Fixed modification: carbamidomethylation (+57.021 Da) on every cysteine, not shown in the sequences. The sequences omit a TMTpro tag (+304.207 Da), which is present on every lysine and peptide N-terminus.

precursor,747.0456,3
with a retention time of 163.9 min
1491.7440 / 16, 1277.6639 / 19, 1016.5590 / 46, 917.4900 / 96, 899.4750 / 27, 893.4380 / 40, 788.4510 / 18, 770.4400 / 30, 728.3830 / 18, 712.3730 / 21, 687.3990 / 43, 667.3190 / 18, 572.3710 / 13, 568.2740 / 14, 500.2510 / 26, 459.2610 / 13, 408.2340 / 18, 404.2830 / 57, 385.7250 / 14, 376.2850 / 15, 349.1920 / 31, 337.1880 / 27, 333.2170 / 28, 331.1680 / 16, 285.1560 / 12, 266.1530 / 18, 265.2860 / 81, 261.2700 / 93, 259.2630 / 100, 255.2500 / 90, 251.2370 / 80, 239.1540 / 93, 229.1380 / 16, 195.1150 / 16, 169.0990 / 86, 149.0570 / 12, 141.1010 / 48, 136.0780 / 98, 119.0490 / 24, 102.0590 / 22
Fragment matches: 136.0780 [Imm-Y], 337.1880 [int. APPA], 376.2850 [a1], 404.2830 [b1], 500.2510 [int. PPAAY], 572.3710 [b3], 687.3990 [b4], 770.4400 [b5-H2O], 788.4510 [b5], 893.4380 [y8], 899.4750 [b6-H2O], 917.4900 [b6], 1016.5590 [b7]
Best hit: VPADTEVVCAPPAAYIDF
Match probability: 0.90
Mods: only the fixed ones; Calculated monoisotopic mass: 2238.1203 Da; Precursor mass error: -2.4 ppm; Bonds covered: 7 of 17

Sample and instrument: Origin (species): Cricetulus griseus. Conditions of this sample: run type: fraction series; strain: CHO-K1 GS; material: cells; extract: tryptic peptides, high pH reversed-phase fraction; fraction: fraction 2. Digestion enzyme: trypsin. Analysis was carried out on timsTOF Pro.